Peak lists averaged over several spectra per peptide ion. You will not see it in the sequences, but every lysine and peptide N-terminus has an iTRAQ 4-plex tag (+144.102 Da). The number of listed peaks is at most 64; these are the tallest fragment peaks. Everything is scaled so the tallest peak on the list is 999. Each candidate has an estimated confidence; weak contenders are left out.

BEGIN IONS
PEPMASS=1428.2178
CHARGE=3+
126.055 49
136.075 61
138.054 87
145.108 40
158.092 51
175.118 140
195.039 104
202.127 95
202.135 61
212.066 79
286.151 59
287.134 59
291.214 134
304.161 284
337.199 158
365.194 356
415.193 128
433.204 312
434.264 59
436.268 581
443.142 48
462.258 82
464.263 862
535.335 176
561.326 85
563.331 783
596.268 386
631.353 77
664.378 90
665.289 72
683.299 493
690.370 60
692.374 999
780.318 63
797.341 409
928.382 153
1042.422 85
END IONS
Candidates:
* GYVVEPDDDDDYDNNNDNNNNDNNNNNNMNSYEER [fairly confident]
Modifications: only the fixed ones
Formula: C165[13C]3H240N53[15N]O77S
Calculated monoisotopic mass: 4281.6316 Da
Explained intensity: 88%
Fragment matches:
| m/z | ion |
|---|---|
| 136.08 | imm(Y) |
| 145.11 | cleaved tag |
| 158.09 | y1-NH3 |
| 175.12 | y1 |
| 286.15 | y2-H2O |
| 287.13 | y2-NH3 |
| 304.16 | y2 |
| 337.20 | a2 |
| 365.19 | b2 |
| 415.19 | y3-H2O |
| 433.20 | y3 |
| 436.27 | a3 |
| 443.14 | internal PDDD |
| 464.26 | b3 |
| 535.34 | a4 |
| 563.33 | b4 |
| 596.27 | y4 |
| 664.38 | a5 |
| 665.29 | y5-H2O |
| 683.30 | y5 |
| 692.37 | b5 |
| 780.32 | y6-NH3 |
| 797.34 | y6 |
| 928.38 | y7 |
| 1042.42 | y8 |

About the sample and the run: The sample was sourced from Plasmodium falciparum. For these spectra the fragmentation method was HCD.